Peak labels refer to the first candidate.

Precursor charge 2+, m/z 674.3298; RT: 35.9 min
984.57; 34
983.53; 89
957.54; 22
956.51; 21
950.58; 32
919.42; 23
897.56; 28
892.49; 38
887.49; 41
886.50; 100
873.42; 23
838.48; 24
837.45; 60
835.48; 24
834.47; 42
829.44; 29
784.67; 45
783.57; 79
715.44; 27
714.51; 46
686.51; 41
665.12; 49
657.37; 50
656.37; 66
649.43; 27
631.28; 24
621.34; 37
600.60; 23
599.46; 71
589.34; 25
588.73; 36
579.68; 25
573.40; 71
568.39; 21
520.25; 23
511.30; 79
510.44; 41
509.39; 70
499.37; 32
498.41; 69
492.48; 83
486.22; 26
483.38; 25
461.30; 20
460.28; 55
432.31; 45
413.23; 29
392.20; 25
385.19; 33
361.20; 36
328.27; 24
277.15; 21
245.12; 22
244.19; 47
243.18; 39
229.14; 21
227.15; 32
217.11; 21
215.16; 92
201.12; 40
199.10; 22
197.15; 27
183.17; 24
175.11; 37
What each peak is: 175.11 [y1]; 361.20 [y3]; 621.34 [y5]; 837.45 [y7]; 950.58 [y8]; 588.73 [y10^2]; 511.30 [b5]; 483.38 [a5]; 665.12 [p-H2O^2]; 838.48 [y7 iso1]
Best match: GNPELTDFLGER
Posterior probability: 90%
Modifications: none
Monoisotopic mass: 1346.6466 Da
Error: -1.2 ppm
Measured neutral mass: 1346.645 Da

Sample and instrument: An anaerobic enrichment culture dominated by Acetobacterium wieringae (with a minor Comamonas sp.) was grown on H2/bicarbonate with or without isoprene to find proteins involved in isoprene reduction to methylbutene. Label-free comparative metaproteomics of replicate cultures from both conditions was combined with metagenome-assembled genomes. Recorded for this sample: organism: enrichment culture (Acetobacterium wieringae and Comamonas sp.); material: cells; medium: H2/bicarbonate minimal medium; treatment: no isoprene; time: 10 days. Proteolysis was carried out with trypsin. Fragmentation by HCD; spectra measured on Orbitrap Fusion Lumos. Low-resolution MS/MS; allow 0.5 m/z on fragment masses.